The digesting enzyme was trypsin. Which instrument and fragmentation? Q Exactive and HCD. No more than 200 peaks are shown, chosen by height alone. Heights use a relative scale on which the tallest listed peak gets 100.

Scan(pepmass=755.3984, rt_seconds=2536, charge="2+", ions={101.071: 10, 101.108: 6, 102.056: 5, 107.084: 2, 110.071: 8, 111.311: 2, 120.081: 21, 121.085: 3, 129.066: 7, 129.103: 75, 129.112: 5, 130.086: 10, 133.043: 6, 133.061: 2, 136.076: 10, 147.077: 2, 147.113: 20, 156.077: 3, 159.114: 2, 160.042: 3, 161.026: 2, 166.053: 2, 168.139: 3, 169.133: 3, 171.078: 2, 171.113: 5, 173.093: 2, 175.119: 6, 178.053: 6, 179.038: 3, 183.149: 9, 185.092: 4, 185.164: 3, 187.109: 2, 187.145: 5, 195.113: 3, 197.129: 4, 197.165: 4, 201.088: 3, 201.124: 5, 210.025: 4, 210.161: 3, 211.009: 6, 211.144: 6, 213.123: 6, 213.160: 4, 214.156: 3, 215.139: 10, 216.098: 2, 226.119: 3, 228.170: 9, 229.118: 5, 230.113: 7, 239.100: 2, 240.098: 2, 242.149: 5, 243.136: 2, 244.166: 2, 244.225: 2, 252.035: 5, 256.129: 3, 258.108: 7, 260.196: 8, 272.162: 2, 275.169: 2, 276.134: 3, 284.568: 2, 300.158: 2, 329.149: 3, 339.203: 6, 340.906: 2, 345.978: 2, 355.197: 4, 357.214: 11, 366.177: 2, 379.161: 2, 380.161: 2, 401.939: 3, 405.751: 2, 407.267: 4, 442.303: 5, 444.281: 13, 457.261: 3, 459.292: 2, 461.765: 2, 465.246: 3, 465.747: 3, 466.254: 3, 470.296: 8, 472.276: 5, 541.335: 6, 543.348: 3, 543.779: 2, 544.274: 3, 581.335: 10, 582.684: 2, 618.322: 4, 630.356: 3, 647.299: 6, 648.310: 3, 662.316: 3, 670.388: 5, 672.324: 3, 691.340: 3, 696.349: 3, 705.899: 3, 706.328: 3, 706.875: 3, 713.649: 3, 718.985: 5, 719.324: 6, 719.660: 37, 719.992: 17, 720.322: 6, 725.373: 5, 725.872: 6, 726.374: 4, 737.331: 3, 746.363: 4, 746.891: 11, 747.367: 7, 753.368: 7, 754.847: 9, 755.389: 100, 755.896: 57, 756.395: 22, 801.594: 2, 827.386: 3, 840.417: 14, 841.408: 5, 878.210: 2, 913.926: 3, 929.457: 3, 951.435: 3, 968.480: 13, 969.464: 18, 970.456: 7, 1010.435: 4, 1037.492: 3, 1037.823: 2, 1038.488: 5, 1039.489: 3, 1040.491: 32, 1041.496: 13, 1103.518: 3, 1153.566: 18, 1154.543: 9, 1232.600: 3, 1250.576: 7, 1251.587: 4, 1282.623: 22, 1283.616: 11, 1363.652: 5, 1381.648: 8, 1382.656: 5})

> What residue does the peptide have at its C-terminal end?
That is lysine (K).

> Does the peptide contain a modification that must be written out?
None to report.

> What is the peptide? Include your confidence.
KVEIAESGDSSFIK (firm, 99%)

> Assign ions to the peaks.
101.11 is a1; 102.06 is Imm-E; 120.08 is Imm-F; 121.09 is Imm-F M+1; 129.10 is y1-H2O; 130.09 is y1-NH3; 147.11 is y1; 210.16 is b2-H2O; 211.14 is b2-NH3; 228.17 is b2; 260.20 is y2; 339.20 is b3-H2O; 357.21 is b3; 407.27 is y3; 442.30 is a4; 470.30 is b4; 541.34 is b5; 581.34 is y5; 670.39 is b6; 691.34 is y13^2; 696.35 is y6; 746.89 is prec-NH3^2; 753.37 is y7; 755.39 is prec^2; 755.90 is prec^2 M+1; 756.40 is prec^2 M+2; 840.42 is y8; 929.46 is b9; 951.44 is y9-H2O; 969.46 is y9; 1040.49 is y10; 1041.50 is y10 M+1; 1103.52 is b11; 1153.57 is y11; 1232.60 is b12-H2O; 1250.58 is b12; 1251.59 is b12 M+1; 1282.62 is y12; 1283.62 is y12 M+1; 1363.65 is b13